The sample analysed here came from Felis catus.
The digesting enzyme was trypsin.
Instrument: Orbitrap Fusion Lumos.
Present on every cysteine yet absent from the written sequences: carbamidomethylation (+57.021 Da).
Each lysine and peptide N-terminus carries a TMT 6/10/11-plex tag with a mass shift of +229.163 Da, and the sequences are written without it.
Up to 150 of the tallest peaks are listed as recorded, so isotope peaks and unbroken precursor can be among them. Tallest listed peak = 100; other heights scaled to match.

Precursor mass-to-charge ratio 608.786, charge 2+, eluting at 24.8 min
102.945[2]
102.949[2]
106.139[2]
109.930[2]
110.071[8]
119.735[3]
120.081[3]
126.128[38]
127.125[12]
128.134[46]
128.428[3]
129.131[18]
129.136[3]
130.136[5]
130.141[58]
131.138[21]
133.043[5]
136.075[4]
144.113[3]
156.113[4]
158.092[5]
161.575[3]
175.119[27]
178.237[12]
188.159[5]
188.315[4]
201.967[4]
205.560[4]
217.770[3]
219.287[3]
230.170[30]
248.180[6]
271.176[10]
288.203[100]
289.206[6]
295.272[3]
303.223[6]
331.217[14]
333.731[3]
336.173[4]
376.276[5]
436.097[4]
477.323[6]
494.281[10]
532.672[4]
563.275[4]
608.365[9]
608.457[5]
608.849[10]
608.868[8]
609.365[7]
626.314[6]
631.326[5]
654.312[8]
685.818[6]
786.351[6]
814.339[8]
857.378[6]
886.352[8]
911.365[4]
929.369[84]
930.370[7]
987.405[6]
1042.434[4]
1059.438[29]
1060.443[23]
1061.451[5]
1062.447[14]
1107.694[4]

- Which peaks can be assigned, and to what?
  y1	175.119
y2	288.203
y6	886.352
b1	331.217
b2	494.281
b3	654.312
b4	814.339
b5	929.369
y1-NH3	158.092
y2-NH3	271.176
b5-H2O	911.365
a1	303.223
a3	626.314
a4	786.351
internal CCD	436.097
imm C(cam)	133.043
imm Y	136.075
cleaved tag	230.170
reporter ion	126.128
reporter ion	127.125
reporter ion	128.134
reporter ion	129.131
reporter ion	129.136
reporter ion	130.136
reporter ion	130.141
reporter ion	131.138
y2 M+1	289.206
b5 M+1	930.370

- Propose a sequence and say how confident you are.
  1. TYCCDLR (near certain)

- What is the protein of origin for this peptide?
  Mitochondrial carrier 2 (MTCH2, A0ABI7YAP6), residues 294 to 300.

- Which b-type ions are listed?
  b1, b2, b3, b4 and b5.